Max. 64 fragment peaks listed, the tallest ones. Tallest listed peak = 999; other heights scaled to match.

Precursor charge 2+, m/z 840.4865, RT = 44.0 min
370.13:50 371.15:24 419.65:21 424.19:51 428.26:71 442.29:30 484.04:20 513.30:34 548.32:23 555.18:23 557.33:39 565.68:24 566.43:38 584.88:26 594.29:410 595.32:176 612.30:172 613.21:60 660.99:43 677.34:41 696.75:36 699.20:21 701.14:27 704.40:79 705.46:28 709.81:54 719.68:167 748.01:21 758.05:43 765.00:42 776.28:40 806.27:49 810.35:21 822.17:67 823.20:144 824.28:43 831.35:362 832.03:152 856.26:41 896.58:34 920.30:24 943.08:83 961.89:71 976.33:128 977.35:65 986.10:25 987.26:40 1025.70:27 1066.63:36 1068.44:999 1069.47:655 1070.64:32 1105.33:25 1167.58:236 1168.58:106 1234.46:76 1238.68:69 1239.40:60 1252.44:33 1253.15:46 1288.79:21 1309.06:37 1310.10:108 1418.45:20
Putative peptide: ELKAAVPDTVVEPALK - firm
Mods: none
Chemical formula: C76H130N18O24
Monoisotopic mass: 1678.9505 Da
Explained intensity: 60%
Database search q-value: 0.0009
Neutral mass: 1678.958 Da
Annotated peaks:
424.19 → b(4)-H2O
428.26 → y(4)
442.29 → b(4)
513.30 → b(5)
557.33 → y(5)
594.29 → b(6)-H2O
612.30 → b(6)
613.21 → b(6) iso1
719.68 → y(14)(2+)
806.27 → b(8)-H2O
831.35 → prec-H2O(2+)
1068.44 → y(10)
1069.47 → y(10) iso1
1167.58 → y(11)
1168.58 → y(11) iso1
1238.68 → y(12)

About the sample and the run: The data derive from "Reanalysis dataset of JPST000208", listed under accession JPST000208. organism=Homo sapiens. Experimental condition: material: cultured cells; health: colorectal cancer; mixed cell lines: SW480 (non-metastatic) and SW620 (metastatic). Digest: trypsin. Data acquired on LTQ Orbitrap Velos. Low-resolution MS/MS; allow 0.5 m/z on fragment masses.